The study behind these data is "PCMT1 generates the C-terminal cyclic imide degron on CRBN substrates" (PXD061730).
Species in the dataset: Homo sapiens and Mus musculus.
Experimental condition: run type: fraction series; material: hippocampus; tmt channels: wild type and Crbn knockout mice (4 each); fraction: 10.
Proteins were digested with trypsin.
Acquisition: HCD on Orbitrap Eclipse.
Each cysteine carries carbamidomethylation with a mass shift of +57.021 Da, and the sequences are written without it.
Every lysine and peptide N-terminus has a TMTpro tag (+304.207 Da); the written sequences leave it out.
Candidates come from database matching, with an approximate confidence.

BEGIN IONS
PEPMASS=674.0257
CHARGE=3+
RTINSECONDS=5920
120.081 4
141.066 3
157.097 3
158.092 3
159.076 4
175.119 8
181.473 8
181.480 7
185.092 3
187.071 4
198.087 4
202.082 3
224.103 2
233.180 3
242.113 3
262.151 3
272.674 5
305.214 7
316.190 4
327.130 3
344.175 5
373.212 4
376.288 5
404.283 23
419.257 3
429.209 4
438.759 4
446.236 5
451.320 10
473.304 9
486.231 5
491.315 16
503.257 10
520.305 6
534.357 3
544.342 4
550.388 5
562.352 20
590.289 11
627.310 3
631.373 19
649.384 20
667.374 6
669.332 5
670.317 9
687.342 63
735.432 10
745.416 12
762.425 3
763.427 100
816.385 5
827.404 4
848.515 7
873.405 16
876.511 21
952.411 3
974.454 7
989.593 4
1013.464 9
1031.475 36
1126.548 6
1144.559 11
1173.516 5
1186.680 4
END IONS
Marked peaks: 175.119: y1, 262.151: y2, 446.236: y4, 503.257: y5, 590.289: y6, 687.342: y7, 344.175: y7++, 816.385: y8, 873.405: y9, 974.454: y10, 1031.475: y11, 1144.559: y12, 404.283: b1, 491.315: b2, 562.352: b3, 649.384: b4, 763.427: b5, 876.511: b6, 989.593: b7, 158.092: y1-NH3, 429.209: y4-NH3, 486.231: y5-NH3, 669.332: y7-H2O, 670.317: y7-NH3, 1013.464: y11-H2O, 1126.548: y12-H2O, 473.304: b2-H2O, 544.342: b3-H2O, 631.373: b4-H2O, 745.416: b5-H2O, 1186.680: b10-H2O, 376.288: a1, 534.357: a3, 735.432: a5, 848.515: a6, 141.066: internal-SA-H2O, 157.097: internal-PS-CO, 159.076: internal-SA, 185.092: internal-PS, 187.071: internal-GE, 202.082: internal-SN, 224.103: internal-PSG-H2O, 242.113: internal-PSG, 305.214: whole tag
Call: VSASNILGTGEPSGPSSR
Estimated probability: 0.99
Mods: only the fixed ones; Molecular formula: C78[13C]7H143N23[15N]2O31; Theoretical neutral mass: 2019.0557 Da; Precursor error: -0.2 ppm; Matched intensity: 85%; Cleavages seen: 16 of 17; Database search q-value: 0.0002; Protein: Contactin-2 (Cntn2, Q61330); Taxon: Mus musculus